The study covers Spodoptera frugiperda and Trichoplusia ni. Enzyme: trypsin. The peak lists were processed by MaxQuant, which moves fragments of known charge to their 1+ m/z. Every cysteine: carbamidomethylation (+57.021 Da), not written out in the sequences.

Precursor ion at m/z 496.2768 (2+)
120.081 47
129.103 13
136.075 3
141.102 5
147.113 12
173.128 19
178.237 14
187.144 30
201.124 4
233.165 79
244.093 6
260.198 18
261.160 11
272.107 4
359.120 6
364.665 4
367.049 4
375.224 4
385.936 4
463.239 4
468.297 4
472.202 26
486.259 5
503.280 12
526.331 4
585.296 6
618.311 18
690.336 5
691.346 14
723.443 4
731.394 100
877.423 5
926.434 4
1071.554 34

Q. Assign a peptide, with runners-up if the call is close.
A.
#1 FILDQDIK, 99%

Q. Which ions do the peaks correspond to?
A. 147.113 y1, 260.198 y2, 375.224 y3, 503.280 y4, 618.311 y5, 731.394 y6, 261.160 b2, 129.103 y1-18, 486.259 y4-17, 233.165 a2, 244.093 int(DQ), 359.120 int(DQD), 472.202 int(LDQD), 120.081 Imm-F